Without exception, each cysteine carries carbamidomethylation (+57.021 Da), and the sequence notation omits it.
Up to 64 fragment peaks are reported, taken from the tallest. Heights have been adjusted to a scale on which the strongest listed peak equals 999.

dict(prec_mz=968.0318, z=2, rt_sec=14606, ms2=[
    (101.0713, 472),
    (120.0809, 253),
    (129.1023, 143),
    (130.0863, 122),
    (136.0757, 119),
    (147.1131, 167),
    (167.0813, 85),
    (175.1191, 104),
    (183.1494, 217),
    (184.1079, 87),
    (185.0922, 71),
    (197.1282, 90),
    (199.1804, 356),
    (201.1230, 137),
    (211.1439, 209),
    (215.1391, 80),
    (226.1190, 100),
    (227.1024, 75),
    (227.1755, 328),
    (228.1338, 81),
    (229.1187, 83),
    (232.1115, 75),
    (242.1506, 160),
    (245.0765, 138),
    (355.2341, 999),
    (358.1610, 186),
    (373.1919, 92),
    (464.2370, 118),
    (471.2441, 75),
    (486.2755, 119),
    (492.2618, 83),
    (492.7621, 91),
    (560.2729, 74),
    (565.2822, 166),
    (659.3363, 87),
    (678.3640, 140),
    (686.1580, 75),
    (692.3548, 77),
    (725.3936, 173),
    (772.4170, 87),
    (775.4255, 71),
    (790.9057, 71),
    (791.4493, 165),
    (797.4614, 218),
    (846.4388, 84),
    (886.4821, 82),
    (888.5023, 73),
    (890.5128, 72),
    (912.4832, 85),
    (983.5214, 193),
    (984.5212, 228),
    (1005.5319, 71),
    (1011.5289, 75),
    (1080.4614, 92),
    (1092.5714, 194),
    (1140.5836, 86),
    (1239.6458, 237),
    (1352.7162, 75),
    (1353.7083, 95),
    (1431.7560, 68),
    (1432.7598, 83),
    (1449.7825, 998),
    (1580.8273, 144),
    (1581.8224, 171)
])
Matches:
* LLQMPLFSDVLLTTSEK	99%
Mods: none
Elemental formula: C88H147N19O27S
Calculated mass: 1934.0435 Da
Precursor mass error: +2.9 ppm
Intensity explained: 71%
Taxon: Homo sapiens
Observed mass: 1934.049 Da
Explained peaks: 147.1131 = y1 +K, 464.2370 = y4 +TSE, 565.2822 = y5 +T, 678.3640 = y6 +L, 791.4493 = y7 +L, 890.5128 = y8 +V, 1005.5319 = y9 +D, 1092.5714 = y10 +S, 1239.6458 = y11 +F, 1352.7162 = y12 +L, 1449.7825 = y13 +P, 725.3936 = y13²⁺, 1580.8273 = y14 +M, 790.9057 = y14²⁺, 227.1755 = b2 +LL, 355.2341 = b3 +Q, 486.2755 = b4 +M, 129.1023 = y1-H2O, 130.0863 = y1-NH3, 1431.7560 = y13-H2O, 1432.7598 = y13-NH3, 846.4388 = y15-NH3²⁺, 912.4832 = b8-H2O, 199.1804 = a2, 183.1494 = internal PL-CO, 197.1282 = internal LT-H2O, 211.1439 = internal PL, 215.1391 = internal LT, 242.1506 = internal LQ, 373.1919 = internal LQM, 560.2729 = internal PLFSD, 659.3363 = internal PLFSDV, 101.0713 = imm(Q), 120.0809 = imm(F), 1353.7083 = y12 iso1, 1581.8224 = y14 iso1

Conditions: The sample was sourced from Homo sapiens. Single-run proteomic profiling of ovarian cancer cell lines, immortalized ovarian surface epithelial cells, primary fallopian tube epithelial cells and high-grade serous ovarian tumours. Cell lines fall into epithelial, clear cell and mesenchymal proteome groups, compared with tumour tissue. Conditions of this sample: material: cell line; strain: SKOV3IP1. The sample was digested using trypsin. Frag. method: HCD.